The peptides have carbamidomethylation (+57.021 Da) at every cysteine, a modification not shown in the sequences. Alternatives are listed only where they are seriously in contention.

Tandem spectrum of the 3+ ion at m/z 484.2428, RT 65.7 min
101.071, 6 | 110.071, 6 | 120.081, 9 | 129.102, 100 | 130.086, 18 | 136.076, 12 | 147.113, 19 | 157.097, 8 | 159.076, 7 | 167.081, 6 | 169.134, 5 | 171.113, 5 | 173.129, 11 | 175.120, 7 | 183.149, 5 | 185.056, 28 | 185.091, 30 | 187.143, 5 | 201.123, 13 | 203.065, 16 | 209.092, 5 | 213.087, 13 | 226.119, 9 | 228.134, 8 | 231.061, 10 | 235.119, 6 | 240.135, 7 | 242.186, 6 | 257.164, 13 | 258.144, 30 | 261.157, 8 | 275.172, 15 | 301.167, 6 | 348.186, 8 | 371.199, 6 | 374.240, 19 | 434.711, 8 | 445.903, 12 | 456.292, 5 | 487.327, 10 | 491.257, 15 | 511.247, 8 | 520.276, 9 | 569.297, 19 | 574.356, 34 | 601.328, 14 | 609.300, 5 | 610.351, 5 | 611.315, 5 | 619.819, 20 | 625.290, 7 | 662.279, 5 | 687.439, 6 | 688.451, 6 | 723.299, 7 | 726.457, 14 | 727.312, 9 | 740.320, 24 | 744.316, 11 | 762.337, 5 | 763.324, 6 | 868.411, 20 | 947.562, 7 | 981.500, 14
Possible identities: {"DPTGVLKDNYSNK": "secure, 99%"}
Error: -2.3 ppm | Share of listed intensity explained: 51% | Backbone bonds with an ion: 11 of 12 | Protein match: PUP1 protein homolog (YIL077C, P40508) | Taxon: Saccharomyces cerevisiae | Precursor neutral mass: 1449.707 Da | Order not shown by the fragments: G4-V5
Explained peaks: 129.102: y1-H2O, 185.091: a2, 258.144: int. TGV, 740.320: y6, 619.819: y11^2, 868.411: y7, 569.297: y10^2, 147.113: y1, 130.086: y1-NH3, 491.257: y8^2, 981.500: y8, 213.087: b2, 445.903: y12^3, 136.076: Imm-Y, 348.186: y3, 261.157: y2, 511.247: y4, 434.711: y7^2, 240.135: int. TGV-H2O, 723.299: y6-NH3, 625.290: y5, 611.315: y11-NH3^2

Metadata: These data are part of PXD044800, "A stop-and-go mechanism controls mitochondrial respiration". organism=Saccharomyces cerevisiae. Sample conditions: material: mitochondria. Proteolytic enzyme: trypsin. The instrument in this experiment was Orbitrap Exploris 480.